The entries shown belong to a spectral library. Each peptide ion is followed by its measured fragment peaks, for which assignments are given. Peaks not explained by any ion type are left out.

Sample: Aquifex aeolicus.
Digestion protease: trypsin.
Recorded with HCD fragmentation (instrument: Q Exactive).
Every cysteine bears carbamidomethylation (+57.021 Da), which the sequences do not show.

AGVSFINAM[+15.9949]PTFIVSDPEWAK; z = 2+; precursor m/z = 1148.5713
218.150 / 6% "y2" | 297.155 / 6% "b4-H2O" | 299.172 / 5% "INA internal" | 315.166 / 7% "b4" |
404.228 / 12% "y3" | 434.239 / 10% "a5" | 444.223 / 11% "b5-H2O" | 462.233 / 16% "b5" |
484.219 / 7% "PEWA internal" | 533.272 / 6% "y4" | 547.326 / 7% "a6" | 575.319 / 8% "b6" |
630.324 / 100% "y5" | 672.335 / 9% "b7-NH3" | 742.379 / 6% "b8-H2O" | 743.377 / 9% "b8-NH3" |
745.349 / 10% "y6" | 760.394 / 20% "b8" | 832.382 / 21% "y7" | 843.433 / 5% "b9-CH4SO" |
907.430 / 12% "b9" | 931.452 / 21% "y8" | 1044.537 / 12% "y9" | 1116.569 / 9% "precursor-CH4SO²⁺" |
1191.603 / 7% "y10" | 1389.704 / 92% "y12" | 1472.740 / 12% "y13-CH4SO" | 1536.733 / 14% "y13" |
1537.737 / 15% "y13 M+1" | 1543.768 / 10% "y14-CH4SO" | 1657.822 / 12% "y15-CH4SO" | 1721.820 / 18% "y15" |
1834.883 / 6% "y16"
Match probability: 0.99

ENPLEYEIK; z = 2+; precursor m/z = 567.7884
226.082 / 44% "b2-H2O" | 244.092 / 34% "b2" | 260.197 / 43% "y2" | 340.186 / 22% "PLE internal" |
371.229 / 14% "y3-H2O" | 446.244 / 87% "y7²⁺" | 552.304 / 28% "y4" | 632.291 / 28% "PLEYE internal" |
681.344 / 57% "y5" | 794.434 / 39% "y6" | 891.482 / 100% "y7"
Match probability: 0.99

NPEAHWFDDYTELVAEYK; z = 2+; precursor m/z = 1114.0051
212.102 / 38% "b2" | 310.176 / 94% "y2" | 341.145 / 34% "b3" | 395.155 / 21% "b4-NH3" |
412.182 / 38% "b4" | 421.204 / 22% "y3-H2O" | 439.216 / 29% "y3" | 510.256 / 100% "y4" |
521.247 / 40% "a5" | 549.240 / 64% "b5" | 609.325 / 34% "y5" | 679.766 / 24% "b11-H2O²⁺" |
707.327 / 26% "a6" | 722.413 / 25% "y6" | 735.319 / 53% "b6" | 744.292 / 27% "b12-H2O²⁺" |
744.796 / 36% "b12-NH3²⁺" | 753.302 / 38% "b12²⁺" | 753.800 / 44% "b12²⁺ M+1" | 809.838 / 21% "b13²⁺" |
882.383 / 23% "b7" | 908.412 / 24% "y14²⁺" | 908.912 / 32% "y14²⁺ M+1" | 1105.495 / 56% "precursor-NH3²⁺" |
1345.613 / 33% "y11" | 1492.685 / 79% "y12" | 1505.613 / 28% "b12" | 1678.762 / 73% "y13" |
1717.749 / 36% "b14" | 1815.815 / 41% "y14"
Match probability: 0.99